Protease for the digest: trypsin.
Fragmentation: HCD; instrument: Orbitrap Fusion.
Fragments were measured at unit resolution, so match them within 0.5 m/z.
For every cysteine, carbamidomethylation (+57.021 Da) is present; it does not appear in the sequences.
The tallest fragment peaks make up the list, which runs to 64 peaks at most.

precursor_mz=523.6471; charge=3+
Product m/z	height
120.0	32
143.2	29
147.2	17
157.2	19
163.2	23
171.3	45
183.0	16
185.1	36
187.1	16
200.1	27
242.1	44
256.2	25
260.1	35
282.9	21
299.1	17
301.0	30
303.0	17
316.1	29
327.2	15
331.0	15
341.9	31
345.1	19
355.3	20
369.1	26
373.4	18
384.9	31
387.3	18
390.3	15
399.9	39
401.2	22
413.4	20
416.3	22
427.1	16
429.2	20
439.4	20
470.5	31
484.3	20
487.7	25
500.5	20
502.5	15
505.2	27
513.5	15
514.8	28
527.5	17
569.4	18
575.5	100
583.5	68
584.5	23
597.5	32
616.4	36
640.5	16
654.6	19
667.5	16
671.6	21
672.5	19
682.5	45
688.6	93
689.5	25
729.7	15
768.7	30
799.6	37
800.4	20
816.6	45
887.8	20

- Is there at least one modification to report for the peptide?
  No.

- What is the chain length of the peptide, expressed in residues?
  15 residues in total.

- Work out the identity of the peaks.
  - 147.2: y1
- 260.1: y2
- 373.4: y3
- 575.5: y5
- 688.6: y6
- 816.6: y7
- 887.8: y8
- 171.3: b2
- 242.1: b3
- 355.3: b4
- 583.5: b6
- 682.5: b7
- 341.9: b7²⁺
- 143.2: a2
- 584.5: b6 M+1
- 689.5: y6 M+1

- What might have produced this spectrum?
  VAALLDVAQISDIIK (0.99)